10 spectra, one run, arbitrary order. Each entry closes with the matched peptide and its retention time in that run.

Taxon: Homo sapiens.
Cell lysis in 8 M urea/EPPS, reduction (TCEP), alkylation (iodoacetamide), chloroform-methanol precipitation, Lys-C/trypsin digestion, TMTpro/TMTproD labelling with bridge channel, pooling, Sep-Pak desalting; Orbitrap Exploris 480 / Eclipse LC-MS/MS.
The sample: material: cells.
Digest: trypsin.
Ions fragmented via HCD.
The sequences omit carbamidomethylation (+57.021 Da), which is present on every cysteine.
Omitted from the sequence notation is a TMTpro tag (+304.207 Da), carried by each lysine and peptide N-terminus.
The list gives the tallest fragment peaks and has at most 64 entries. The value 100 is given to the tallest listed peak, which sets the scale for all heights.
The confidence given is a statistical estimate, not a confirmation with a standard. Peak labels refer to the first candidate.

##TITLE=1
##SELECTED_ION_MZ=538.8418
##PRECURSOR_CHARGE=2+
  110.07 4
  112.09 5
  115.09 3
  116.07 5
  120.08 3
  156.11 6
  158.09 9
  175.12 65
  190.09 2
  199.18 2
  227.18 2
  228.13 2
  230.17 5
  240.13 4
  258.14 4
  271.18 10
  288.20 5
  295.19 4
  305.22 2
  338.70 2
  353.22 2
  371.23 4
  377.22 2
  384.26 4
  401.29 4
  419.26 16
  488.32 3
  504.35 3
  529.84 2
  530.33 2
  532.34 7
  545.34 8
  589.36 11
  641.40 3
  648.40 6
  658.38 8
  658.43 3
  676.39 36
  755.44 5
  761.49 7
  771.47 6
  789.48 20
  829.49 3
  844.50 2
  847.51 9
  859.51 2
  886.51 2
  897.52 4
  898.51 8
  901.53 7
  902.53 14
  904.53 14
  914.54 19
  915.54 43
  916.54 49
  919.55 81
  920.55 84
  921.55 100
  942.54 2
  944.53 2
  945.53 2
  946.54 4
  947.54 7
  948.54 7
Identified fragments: [(175.12, "y1 +R"), (288.20, "y2 +L"), (401.29, "y3 +L"), (488.32, "y4 +S"), (545.34, "y5 +G"), (419.26, "b1 +N"), (532.34, "b2 +I"), (589.36, "b3 +G"), (676.39, "b4 +S"), (789.48, "b5 +L"), (158.09, "y1-NH3"), (271.18, "y2-NH3"), (384.26, "y3-NH3"), (641.40, "y6-NH3"), (658.38, "b4-H2O"), (771.47, "b5-H2O"), (504.35, "a2"), (648.40, "a4"), (761.49, "a5"), (529.84, "precursor-H2O++"), (530.33, "precursor-NH3++"), (240.13, "int(IGS-H2O)"), (258.14, "int(IGS)"), (371.23, "int(IGSL)"), (112.09, "imm(R-NH3)"), (305.22, "cleaved tag")]
Peptide candidates:
1. NIGSLLR - probable
2. NIGSIIR - outside chance
I/L variants: identical fragment masses.
Eluted at 46.8 min

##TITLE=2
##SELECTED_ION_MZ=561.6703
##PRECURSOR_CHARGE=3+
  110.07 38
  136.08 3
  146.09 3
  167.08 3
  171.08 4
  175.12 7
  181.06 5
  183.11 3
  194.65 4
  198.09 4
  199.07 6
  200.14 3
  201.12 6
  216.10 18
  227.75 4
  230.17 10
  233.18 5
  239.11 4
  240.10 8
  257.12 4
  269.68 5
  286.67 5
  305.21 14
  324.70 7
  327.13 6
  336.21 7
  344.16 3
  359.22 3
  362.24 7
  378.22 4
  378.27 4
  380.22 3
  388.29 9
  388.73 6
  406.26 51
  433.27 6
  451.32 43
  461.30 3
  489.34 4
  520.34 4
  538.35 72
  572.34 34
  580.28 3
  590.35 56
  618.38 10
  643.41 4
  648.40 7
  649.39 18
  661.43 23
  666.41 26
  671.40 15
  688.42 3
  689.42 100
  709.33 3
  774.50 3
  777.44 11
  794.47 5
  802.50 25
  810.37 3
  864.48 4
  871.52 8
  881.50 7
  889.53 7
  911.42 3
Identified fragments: [(451.32, "y1 +K"), (538.35, "y2 +S"), (269.68, "y2++"), (666.41, "y3 +Q"), (794.47, "y4 +Q"), (881.50, "y5 +S"), (406.26, "b1 +T"), (590.35, "b3 +PS"), (689.42, "b4 +V"), (802.50, "b5 +L"), (889.53, "b6 +S"), (520.34, "y2-H2O"), (648.40, "y3-H2O"), (649.39, "y3-NH3"), (324.70, "y3-H2O++"), (777.44, "y4-NH3"), (388.73, "y4-H2O++"), (864.48, "y5-NH3"), (572.34, "b3-H2O"), (671.40, "b4-H2O"), (871.52, "b6-H2O"), (378.27, "a1"), (774.50, "a5"), (183.11, "int(LS-H2O)"), (198.09, "int(SQ-H2O)"), (201.12, "int(LS)"), (216.10, "int(SQ)"), (257.12, "int(QQ)"), (344.16, "int(SQQ)"), (305.21, "cleaved tag")]
Peptide candidates:
1. TPSVLSQQSK - secure
Eluted at 32.0 min

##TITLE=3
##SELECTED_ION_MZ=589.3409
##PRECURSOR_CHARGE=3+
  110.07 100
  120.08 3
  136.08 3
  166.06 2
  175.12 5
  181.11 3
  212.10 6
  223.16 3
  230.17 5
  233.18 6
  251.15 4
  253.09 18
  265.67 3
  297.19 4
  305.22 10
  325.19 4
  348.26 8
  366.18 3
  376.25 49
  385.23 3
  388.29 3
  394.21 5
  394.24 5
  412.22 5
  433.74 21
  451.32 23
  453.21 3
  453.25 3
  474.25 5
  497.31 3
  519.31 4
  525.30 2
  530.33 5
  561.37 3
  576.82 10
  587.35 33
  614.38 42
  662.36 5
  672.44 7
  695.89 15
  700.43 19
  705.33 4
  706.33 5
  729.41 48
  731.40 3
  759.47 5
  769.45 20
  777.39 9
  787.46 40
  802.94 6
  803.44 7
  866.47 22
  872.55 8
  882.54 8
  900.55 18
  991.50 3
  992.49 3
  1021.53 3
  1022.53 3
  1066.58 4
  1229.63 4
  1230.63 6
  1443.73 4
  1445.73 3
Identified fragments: [(451.32, "y1 +K"), (614.38, "y2 +Y"), (729.41, "y3 +D"), (866.47, "y4 +H"), (433.74, "y4++"), (1066.58, "y6 +SL"), (695.89, "y10++"), (376.25, "b1 +A"), (530.33, "b3 +PG"), (587.35, "b4 +G"), (700.43, "b5 +L"), (787.46, "b6 +S"), (900.55, "b7 +L"), (519.31, "b8++ +H"), (576.82, "b9++ +D"), (769.45, "b6-H2O"), (882.54, "b7-H2O"), (348.26, "a1"), (672.44, "a5"), (759.47, "a6"), (872.55, "a7"), (212.10, "int(PGG)"), (223.16, "int(LH-CO)"), (251.15, "int(LH)"), (253.09, "int(HD)"), (325.19, "int(PGGL)"), (366.18, "int(LHD)"), (412.22, "int(PGGLS)"), (453.21, "int(SLHD)"), (525.30, "int(PGGLSL)"), (110.07, "imm(H)"), (136.08, "imm(Y)"), (305.22, "cleaved tag")]
Peptide candidates:
1. APGGLSLHDYK - secure
Eluted at 40.9 min

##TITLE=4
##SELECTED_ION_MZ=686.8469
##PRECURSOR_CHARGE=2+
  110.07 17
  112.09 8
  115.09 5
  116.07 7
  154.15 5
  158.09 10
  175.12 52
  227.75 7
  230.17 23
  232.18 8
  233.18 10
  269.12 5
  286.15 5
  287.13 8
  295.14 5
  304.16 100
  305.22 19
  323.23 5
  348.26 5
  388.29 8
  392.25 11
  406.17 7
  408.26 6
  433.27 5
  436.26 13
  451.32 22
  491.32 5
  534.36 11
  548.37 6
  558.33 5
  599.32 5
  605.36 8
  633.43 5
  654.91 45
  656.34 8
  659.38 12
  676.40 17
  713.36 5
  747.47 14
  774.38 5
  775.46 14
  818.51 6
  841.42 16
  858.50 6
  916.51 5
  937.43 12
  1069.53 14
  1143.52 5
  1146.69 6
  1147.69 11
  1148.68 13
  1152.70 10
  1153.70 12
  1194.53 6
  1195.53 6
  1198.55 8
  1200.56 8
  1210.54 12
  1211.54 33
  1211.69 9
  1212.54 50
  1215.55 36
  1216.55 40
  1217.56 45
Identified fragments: [(175.12, "y1 +R"), (304.16, "y2 +E"), (774.38, "y7"), (937.43, "y8 +Y"), (436.26, "b1 +M"), (599.32, "b2 +Y"), (656.34, "b3 +G"), (713.36, "b4 +G"), (841.42, "b5 +Q"), (1069.53, "b7 +ID"), (158.09, "y1-NH3"), (286.15, "y2-H2O"), (287.13, "y2-NH3"), (408.26, "a1"), (406.17, "int(YGGQ)"), (112.09, "imm(R-NH3)"), (305.22, "cleaved tag")]
Peptide candidates:
1. MYGGQIDER - secure
Eluted at 20.8 min

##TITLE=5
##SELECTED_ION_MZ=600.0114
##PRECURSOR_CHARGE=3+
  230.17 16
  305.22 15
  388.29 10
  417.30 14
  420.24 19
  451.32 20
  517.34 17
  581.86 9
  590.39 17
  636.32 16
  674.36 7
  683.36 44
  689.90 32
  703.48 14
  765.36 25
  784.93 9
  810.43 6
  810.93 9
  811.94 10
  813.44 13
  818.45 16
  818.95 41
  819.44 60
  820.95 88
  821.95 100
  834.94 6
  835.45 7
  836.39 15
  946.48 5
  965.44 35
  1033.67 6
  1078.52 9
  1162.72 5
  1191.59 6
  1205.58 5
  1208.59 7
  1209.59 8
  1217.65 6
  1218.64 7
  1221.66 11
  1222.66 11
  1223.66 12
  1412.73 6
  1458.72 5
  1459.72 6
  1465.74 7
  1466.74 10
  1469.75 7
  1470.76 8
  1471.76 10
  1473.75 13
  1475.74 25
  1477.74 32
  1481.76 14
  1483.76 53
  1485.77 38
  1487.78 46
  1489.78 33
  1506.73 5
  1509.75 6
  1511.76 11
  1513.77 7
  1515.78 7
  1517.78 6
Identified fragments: [(451.32, "y1 +K"), (417.30, "y4++ +IIR"), (1033.67, "y6 +AE"), (517.34, "y6++"), (1162.72, "y7 +E"), (581.86, "y7++"), (689.90, "y9++ +SE"), (420.24, "b1 +D"), (636.32, "b3 +SE"), (765.36, "b4 +E"), (836.39, "b5 +A"), (965.44, "b6 +E"), (1078.52, "b7 +I"), (674.36, "b9++ +IR"), (590.39, "y2-NH3"), (703.48, "y3-NH3"), (305.22, "cleaved tag")]
Peptide candidates:
1. DSEEAEIIRK - secure
Eluted at 30.6 min

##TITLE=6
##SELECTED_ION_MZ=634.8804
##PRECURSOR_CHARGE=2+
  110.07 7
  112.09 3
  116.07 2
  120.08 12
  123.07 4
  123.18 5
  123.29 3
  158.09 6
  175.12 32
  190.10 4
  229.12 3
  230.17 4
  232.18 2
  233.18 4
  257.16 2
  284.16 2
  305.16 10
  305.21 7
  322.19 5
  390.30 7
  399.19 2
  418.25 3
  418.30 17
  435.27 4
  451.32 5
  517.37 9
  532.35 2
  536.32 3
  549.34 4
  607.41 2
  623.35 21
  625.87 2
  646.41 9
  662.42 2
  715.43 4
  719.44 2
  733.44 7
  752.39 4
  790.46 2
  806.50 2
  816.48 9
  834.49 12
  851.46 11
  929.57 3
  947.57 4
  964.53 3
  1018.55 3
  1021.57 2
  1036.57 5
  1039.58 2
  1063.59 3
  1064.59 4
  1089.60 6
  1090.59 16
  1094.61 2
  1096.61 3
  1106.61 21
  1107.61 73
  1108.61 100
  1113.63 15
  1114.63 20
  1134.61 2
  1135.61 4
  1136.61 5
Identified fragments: [(175.12, "y1 +R"), (322.19, "y2 +F"), (435.27, "y3 +L"), (536.32, "y4 +T"), (623.35, "y5 +S"), (752.39, "y6 +E"), (851.46, "y7 +V"), (418.30, "b1 +I"), (517.37, "b2 +V"), (646.41, "b3 +E"), (733.44, "b4 +S"), (834.49, "b5 +T"), (947.57, "b6 +L"), (158.09, "y1-NH3"), (305.16, "y2-NH3"), (418.25, "y3-NH3"), (715.43, "b4-H2O"), (816.48, "b5-H2O"), (929.57, "b6-H2O"), (390.30, "a1"), (806.50, "a5"), (625.87, "precursor-H2O++"), (112.09, "imm(R-NH3)"), (120.08, "imm(F)"), (305.21, "cleaved tag")]
Peptide candidates:
1. IVESTLFR - secure
Eluted at 59.1 min

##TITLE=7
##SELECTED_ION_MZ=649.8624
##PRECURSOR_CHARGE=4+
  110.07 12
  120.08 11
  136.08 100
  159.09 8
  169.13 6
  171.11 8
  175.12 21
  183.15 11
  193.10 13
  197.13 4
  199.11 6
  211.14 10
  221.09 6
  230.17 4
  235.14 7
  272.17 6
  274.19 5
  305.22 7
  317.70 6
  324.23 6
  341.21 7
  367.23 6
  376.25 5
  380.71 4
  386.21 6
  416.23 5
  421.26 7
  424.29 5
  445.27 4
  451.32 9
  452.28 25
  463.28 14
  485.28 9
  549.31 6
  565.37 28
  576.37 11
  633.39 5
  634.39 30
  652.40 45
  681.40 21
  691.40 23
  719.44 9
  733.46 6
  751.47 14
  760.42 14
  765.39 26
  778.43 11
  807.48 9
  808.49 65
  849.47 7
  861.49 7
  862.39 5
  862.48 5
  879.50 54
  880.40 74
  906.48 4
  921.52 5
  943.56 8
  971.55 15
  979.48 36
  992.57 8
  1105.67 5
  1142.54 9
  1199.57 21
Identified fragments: [(175.12, "y1 +R"), (272.17, "y2 +P"), (386.21, "y4 +GG"), (485.28, "y5 +V"), (681.40, "y7 +PV"), (341.21, "y7++"), (879.50, "y9 +PT"), (1105.67, "y11 +LL"), (376.25, "b1 +A"), (463.28, "b2 +S"), (576.37, "b3 +L"), (691.40, "b4 +D"), (778.43, "b5 +S"), (849.47, "b6 +A"), (906.48, "b7 +G"), (861.49, "y9-H2O"), (862.48, "y9-NH3"), (445.27, "b2-H2O"), (760.42, "b5-H2O"), (324.23, "int(PIL)"), (305.22, "cleaved tag")]
Peptide candidates:
1. ASLDSAGGSGSSPILLPTPVVGGPR - secure
Likely co-fragmented peptide: FISVGYVDDTQFVR, charge 3, m/z 650.68; its peaks: y2 274.19, y3 421.26, y4 549.31, b2 565.37, b3 652.40, b4 751.47, y6 765.39, b5 808.49, b6 971.55, y8 979.48, y9 1142.54, y10 1199.57
Eluted at 80.0 min

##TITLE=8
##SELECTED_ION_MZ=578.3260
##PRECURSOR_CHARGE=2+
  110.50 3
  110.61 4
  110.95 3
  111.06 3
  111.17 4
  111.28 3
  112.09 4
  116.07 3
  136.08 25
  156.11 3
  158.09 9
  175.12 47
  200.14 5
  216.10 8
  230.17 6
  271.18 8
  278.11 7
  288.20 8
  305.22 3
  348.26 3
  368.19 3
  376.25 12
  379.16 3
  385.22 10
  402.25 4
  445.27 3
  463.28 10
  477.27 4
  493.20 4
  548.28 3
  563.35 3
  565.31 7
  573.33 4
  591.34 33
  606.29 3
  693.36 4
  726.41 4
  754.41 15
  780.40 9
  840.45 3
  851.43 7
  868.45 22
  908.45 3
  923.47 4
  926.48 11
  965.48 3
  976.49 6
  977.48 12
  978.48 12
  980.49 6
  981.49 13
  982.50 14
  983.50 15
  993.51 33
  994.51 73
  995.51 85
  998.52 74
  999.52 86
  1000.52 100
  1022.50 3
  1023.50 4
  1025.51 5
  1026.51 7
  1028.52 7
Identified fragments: [(175.12, "y1 +R"), (288.20, "y2 +I"), (402.25, "y3 +N"), (565.31, "y4 +Y"), (693.36, "y5 +Q"), (780.40, "y6 +S"), (376.25, "b1 +A"), (463.28, "b2 +S"), (591.34, "b3 +Q"), (754.41, "b4 +Y"), (868.45, "b5 +N"), (158.09, "y1-NH3"), (271.18, "y2-NH3"), (385.22, "y3-NH3"), (548.28, "y4-NH3"), (445.27, "b2-H2O"), (573.33, "b3-H2O"), (348.26, "a1"), (563.35, "a3"), (726.41, "a4"), (840.45, "a5"), (379.16, "int(SQY)"), (493.20, "int(SQYN)"), (112.09, "imm(R-NH3)"), (136.08, "imm(Y)"), (305.22, "cleaved tag")]
Peptide candidates:
1. ASQYNIR - secure
Eluted at 14.7 min

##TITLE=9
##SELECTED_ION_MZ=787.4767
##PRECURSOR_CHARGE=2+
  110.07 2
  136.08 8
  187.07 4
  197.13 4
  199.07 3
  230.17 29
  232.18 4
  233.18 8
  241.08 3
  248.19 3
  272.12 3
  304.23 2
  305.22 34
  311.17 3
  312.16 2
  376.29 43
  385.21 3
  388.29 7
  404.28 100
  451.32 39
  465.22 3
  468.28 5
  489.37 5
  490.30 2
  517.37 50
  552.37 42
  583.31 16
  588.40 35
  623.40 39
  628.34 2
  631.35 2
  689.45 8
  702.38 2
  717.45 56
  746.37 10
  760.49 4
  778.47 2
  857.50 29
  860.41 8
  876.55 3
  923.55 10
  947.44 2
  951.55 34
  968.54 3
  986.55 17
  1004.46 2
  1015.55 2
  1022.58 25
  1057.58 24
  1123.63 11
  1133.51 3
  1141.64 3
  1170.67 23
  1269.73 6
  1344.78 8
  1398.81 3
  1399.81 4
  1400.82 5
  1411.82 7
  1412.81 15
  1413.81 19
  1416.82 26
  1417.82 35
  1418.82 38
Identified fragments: [(451.32, "y1 +K"), (552.37, "y2 +T"), (623.40, "y3 +A"), (857.50, "y5 +AY"), (986.55, "y6 +E"), (1057.58, "y7 +A"), (1170.67, "y8 +I"), (404.28, "b1 +V"), (517.37, "b2 +I"), (588.40, "b3 +A"), (717.45, "b4 +E"), (951.55, "b6 +AY"), (1022.58, "b7 +A"), (1123.63, "b8 +T"), (968.54, "y6-H2O"), (376.29, "a1"), (489.37, "a2"), (689.45, "a4"), (923.55, "a6"), (778.47, "precursor-H2O++"), (272.12, "int(AEA)"), (385.21, "int(IAEA)"), (136.08, "imm(Y)"), (305.22, "cleaved tag")]
Peptide candidates:
1. VIAEAYATK - secure
Eluted at 47.4 min

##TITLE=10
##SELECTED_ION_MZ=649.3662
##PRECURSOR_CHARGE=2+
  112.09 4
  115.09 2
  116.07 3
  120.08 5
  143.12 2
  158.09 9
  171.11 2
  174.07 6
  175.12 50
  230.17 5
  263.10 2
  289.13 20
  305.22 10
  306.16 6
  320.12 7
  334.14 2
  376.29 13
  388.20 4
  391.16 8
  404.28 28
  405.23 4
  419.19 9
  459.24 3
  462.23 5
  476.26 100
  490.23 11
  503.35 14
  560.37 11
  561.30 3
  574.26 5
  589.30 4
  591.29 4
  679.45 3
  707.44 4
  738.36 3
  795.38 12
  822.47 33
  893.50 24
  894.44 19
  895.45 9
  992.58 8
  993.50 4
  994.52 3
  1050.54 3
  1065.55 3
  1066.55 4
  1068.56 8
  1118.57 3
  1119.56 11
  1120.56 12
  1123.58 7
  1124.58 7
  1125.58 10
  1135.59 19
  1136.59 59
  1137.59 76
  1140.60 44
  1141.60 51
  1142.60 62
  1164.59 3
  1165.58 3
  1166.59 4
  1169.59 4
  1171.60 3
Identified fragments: [(175.12, "y1 +R"), (306.16, "y2 +M"), (405.23, "y3 +V"), (476.26, "y4 +A"), (591.29, "y5 +D"), (738.36, "y6 +F"), (795.38, "y7 +G"), (404.28, "b1 +V"), (503.35, "b2 +V"), (560.37, "b3 +G"), (707.44, "b4 +F"), (822.47, "b5 +D"), (893.50, "b6 +A"), (992.58, "b7 +V"), (158.09, "y1-NH3"), (289.13, "y2-NH3"), (388.20, "y3-NH3"), (459.24, "y4-NH3"), (574.26, "y5-NH3"), (376.29, "a1"), (679.45, "a4"), (143.12, "int(AV-CO)"), (171.11, "int(AV)"), (263.10, "int(FD)"), (320.12, "int(GFD)"), (334.14, "int(FDA)"), (391.16, "int(GFDA)"), (419.19, "int(VGFD)"), (112.09, "imm(R-NH3)"), (120.08, "imm(F)"), (305.22, "cleaved tag")]
Peptide candidates:
1. VVGFDAVMR - secure
Eluted at 57.5 min